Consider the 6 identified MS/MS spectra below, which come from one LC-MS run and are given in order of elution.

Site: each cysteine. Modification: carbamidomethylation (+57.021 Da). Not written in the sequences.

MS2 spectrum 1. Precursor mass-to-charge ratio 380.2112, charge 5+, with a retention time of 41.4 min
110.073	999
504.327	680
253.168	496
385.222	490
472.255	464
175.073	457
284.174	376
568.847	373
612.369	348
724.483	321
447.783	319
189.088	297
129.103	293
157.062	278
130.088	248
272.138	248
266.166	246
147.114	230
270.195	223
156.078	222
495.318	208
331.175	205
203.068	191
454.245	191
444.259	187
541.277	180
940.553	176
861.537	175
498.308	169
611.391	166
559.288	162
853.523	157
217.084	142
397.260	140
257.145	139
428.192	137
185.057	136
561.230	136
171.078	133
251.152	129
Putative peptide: LRDSSDSELLRDILHK
How sure: confident
Mods: none | Formula: C80H137N25O28 | Intensity explained: 80% | Backbone bonds with an ion: 11 of 15
Peak assignments:
110.07 → immonium H
129.10 → y1-H2O
130.09 → y1-NH3
147.11 → y1
157.06 → internal-SS-H2O
175.07 → internal-SS
185.06 → internal-DS-H2O
189.09 → internal-SE-CO
203.07 → internal-DS
217.08 → internal-SE
251.15 → internal-LH
253.17 → b2-NH3
270.20 → b2
272.14 → internal-RD
284.17 → y2
385.22 → b3
397.26 → y3
444.26 → a4
447.78 → y7++
454.25 → b4-H2O
472.26 → b4
495.32 → y8-H2O++
498.31 → internal-LLRD
504.33 → y8++
541.28 → b5-H2O
559.29 → b5
568.85 → y9++
612.37 → y10++

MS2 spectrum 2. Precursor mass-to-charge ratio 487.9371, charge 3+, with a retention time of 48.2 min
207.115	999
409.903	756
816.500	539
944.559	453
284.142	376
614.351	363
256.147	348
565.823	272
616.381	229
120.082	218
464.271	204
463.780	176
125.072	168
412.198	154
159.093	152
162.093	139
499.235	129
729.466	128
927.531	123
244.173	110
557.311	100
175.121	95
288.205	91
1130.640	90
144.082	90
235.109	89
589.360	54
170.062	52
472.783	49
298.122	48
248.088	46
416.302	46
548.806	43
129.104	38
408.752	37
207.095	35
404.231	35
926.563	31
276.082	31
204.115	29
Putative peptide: SFPWQSLEAKLR
How sure: confident
Mods: none | Formula: C68H104N18O18 | Intensity explained: 88% | Backbone bonds with an ion: 10 of 11
Peak assignments:
120.08 → immonium F
159.09 → immonium W
175.12 → y1
207.12 → a2
235.11 → b2
244.17 → y4++
256.15 → internal-PW-CO
284.14 → internal-PW
288.21 → y2
408.75 → y7++
409.90 → y10+++
412.20 → internal-PWQ
416.30 → y3
463.78 → y8-H2O++
464.27 → y8-NH3++
472.78 → y8++
499.24 → internal-PWQS
557.31 → y9-NH3++
565.82 → y9++
614.35 → y10++
616.38 → y5
729.47 → y6
816.50 → y7
927.53 → y8-NH3
944.56 → y8
1130.64 → y9

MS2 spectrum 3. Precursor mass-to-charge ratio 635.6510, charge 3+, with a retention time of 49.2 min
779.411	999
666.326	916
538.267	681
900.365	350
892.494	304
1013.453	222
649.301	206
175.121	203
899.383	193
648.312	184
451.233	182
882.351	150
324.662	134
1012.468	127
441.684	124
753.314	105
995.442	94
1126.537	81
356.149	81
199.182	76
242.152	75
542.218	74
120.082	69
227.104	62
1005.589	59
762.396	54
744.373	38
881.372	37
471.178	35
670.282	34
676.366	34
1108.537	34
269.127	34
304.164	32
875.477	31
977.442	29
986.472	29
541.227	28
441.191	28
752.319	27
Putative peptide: APEEN(deam)AGTELLLQSFER
How sure: confident
Mods: deamidation on N5 | Formula: C82H129N21O31 | Intensity explained: 85% | Backbone bonds with an ion: 9 of 16
Peak assignments:
120.08 → immonium F
175.12 → y1
227.10 → internal-PE
242.15 → internal-LQ
304.16 → y2
324.66 → y5-H2O++
356.15 → internal-PEE
451.23 → y3
471.18 → internal-PEEN(deam)
538.27 → y4
542.22 → b5
648.31 → y5-H2O
649.30 → y5-NH3
666.33 → y5
753.31 → b8-H2O
779.41 → y6
875.48 → y7-NH3
882.35 → b9-H2O
892.49 → y7
900.37 → b9
995.44 → b10-H2O
1005.59 → y8
1013.45 → b10
1126.54 → b11

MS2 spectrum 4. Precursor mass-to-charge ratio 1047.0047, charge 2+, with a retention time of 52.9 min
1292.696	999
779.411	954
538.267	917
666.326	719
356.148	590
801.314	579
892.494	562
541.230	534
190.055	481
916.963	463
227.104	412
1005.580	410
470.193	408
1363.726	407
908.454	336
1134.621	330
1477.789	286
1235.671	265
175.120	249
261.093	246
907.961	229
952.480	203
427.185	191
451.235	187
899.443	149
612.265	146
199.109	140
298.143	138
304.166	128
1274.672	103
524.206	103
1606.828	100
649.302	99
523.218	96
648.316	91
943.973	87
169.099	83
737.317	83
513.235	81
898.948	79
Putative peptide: (ac)-M(ox)APEENAGTELLLQSFER
How sure: confident
Mods: acetylation on the N-terminus and oxidation on M1 | Formula: C89H141N23O33S | Intensity explained: 94% | Backbone bonds with an ion: 16 of 17
Peak assignments:
169.10 → internal-AP
175.12 → y1
190.06 → b1
199.11 → internal-PE-CO
227.10 → internal-PE
261.09 → b2
298.14 → internal-APE
304.17 → y2
356.15 → internal-PEE
427.19 → internal-APEE
451.24 → y3
470.19 → internal-PEEN
538.27 → y4
541.23 → internal-PEENA
648.32 → y5-H2O
649.30 → y5-NH3
666.33 → y5
737.32 → b7-CH4SO
779.41 → y6
801.31 → b7
892.49 → y7
907.96 → y16-H2O++
908.45 → y16-NH3++
916.96 → y16++
943.97 → y17-NH3++
952.48 → y17++
1005.58 → y8
1134.62 → y9
1235.67 → y10
1292.70 → y11
1363.73 → y12
1477.79 → y13
1606.83 → y14

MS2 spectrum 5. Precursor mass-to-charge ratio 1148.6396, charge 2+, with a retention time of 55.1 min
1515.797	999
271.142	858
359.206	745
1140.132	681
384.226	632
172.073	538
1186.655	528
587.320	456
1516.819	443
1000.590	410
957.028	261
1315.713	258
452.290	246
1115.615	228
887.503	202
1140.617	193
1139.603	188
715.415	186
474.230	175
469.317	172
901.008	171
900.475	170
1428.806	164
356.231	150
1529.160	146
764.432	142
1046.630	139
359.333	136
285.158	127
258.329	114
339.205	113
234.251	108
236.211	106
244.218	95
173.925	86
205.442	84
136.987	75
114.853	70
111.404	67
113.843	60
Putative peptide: GNVLLNGLSLEADITAKLDSPR
How sure: confident
Mods: none | Formula: C99H170N28O34 | Intensity explained: 70% | Backbone bonds with an ion: 13 of 21
Peak assignments:
172.07 → b2
271.14 → b3
285.16 → internal-LNG
356.23 → a4
359.21 → y3
384.23 → b4
474.23 → y4
587.32 → y5
715.42 → y6
764.43 → b8-NH3
887.50 → y8
900.48 → y17++
957.03 → y18++
1000.59 → y9
1115.62 → y10
1140.13 → prec-NH3++
1186.66 → y11
1515.80 → y14

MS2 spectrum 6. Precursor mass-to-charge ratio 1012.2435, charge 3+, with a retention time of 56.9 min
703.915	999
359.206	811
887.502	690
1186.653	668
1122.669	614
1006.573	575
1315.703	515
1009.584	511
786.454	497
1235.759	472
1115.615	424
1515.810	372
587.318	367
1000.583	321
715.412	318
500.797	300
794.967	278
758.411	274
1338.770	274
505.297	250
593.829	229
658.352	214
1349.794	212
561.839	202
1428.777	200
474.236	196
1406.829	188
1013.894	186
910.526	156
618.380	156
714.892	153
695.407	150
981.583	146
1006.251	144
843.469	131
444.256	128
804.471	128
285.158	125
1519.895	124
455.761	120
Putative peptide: VLEQLRGNVLLNGLSLEADITAKLDSPR
How sure: confident
Mods: none | Formula: C132H228N38O43 | Intensity explained: 96% | Backbone bonds with an ion: 18 of 27
Peak assignments:
285.16 → y5-H2O++
359.21 → y3
444.26 → y8++
455.76 → b8++
474.24 → y4
500.80 → y9++
505.30 → b9++
561.84 → b10++
587.32 → y5
593.83 → y11++
618.38 → b11++
658.35 → y12++
695.41 → b13-NH3++
703.92 → b13++
714.89 → y13++
715.41 → y6
758.41 → y14++
786.45 → y7
794.97 → b15-H2O++
843.47 → y16++
887.50 → y8
910.53 → b8
1000.58 → y9
1006.25 → prec-H2O+++
1006.57 → prec-NH3+++
1009.58 → b9
1115.62 → y10
1122.67 → b10
1186.65 → y11
1235.76 → b11
1315.70 → y12
1338.77 → b25++
1349.79 → b12
1406.83 → b13
1428.78 → y13
1515.81 → y14
1519.90 → b14

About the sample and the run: In terms of species, the sample is from Homo sapiens. Proteins were proteolysed with trypsin. How were the ions fragmented? By HCD.